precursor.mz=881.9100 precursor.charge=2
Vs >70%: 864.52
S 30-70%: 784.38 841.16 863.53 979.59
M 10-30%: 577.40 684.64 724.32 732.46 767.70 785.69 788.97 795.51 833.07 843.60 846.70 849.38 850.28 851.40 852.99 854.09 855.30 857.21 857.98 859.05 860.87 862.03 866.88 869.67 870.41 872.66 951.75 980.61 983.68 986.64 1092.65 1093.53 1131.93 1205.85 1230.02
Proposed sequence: SNVQELIDSAETDDAR - fairly high
Modified residues: none
Precursor error: +2.1 ppm
Share of listed intensity explained: 35%
Marked peaks: {"y8": 864.52, "y9": 979.59, "b7": 784.38, "y11": 1205.85, "y9+i": 980.61, "y10": 1092.65, "b9": 986.64, "y10+i": 1093.53, "y5": 577.40}

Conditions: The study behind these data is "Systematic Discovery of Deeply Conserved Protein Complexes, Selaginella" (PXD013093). The sample is from Selaginella moellendorffii. Conditions of this sample: run type: fraction series; material: green tissue; extract: native protein extract, size exclusion chromatography; fraction: SEC fraction 06. Proteins were digested with trypsin. Note that the instrument was Orbitrap Fusion Lumos. Fragment masses are of low resolution, good to about 0.5 m/z.